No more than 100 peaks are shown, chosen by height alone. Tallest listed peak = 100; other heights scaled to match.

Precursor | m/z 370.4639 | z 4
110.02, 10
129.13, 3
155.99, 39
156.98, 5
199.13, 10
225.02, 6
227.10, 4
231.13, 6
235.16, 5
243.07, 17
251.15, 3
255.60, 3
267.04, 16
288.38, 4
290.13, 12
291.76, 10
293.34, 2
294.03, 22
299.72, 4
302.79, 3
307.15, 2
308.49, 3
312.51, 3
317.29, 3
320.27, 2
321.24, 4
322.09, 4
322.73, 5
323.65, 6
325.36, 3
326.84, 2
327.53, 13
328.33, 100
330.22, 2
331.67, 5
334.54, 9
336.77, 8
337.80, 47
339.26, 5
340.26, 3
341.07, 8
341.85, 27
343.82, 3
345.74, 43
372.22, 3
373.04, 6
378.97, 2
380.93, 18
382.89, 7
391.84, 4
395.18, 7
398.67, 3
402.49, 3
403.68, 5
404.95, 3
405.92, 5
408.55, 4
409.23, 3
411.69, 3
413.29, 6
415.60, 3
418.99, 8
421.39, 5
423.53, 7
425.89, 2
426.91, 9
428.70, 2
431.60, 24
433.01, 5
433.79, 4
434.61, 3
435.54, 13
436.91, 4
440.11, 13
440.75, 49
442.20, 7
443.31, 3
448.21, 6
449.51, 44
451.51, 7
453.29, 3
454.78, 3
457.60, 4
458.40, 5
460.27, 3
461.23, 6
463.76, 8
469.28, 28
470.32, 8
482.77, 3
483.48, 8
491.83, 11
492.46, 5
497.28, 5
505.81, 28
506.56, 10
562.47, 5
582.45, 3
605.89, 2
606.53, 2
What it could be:
1) DRFRGKHIILSH, almost certain
Mods: none
Formula: C66H107N23O16
Share of listed intensity explained: 27%
Bonds covered: 6 of 11
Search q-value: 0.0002
Source protein: Putative alpha,alpha-trehalose-phosphate synthase [UDP-forming] 106 kDa subunit (SPAC2E11.16c, O14081)
Residues: 451-462
Species: Schizosaccharomyces pombe
Measured neutral mass: 1477.826 Da
Fragment assignments:
  155.99 y1
  243.07 y2
  469.28 y4
  291.76 y5++
  418.99 b3
  380.93 b6++
  449.51 b7++
  505.81 b8++
  337.80 b8+++
  110.02 imm(H)
  470.32 y4 13C

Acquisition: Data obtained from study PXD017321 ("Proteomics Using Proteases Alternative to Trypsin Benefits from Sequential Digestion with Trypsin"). In terms of species, the sample is from Schizosaccharomyces pombe OY26. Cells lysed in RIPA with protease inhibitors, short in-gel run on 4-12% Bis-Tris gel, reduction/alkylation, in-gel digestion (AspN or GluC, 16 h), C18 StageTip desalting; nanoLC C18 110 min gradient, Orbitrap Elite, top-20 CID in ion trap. Recorded for this sample: strain: oy26; material: whole cell lysate; extract: in-gel digest with AspN. Enzymatic digestion was performed using Asp-N. Instrument and fragmentation method: LTQ Orbitrap Elite, CID. Expect fragment mass errors of up to 0.5 m/z.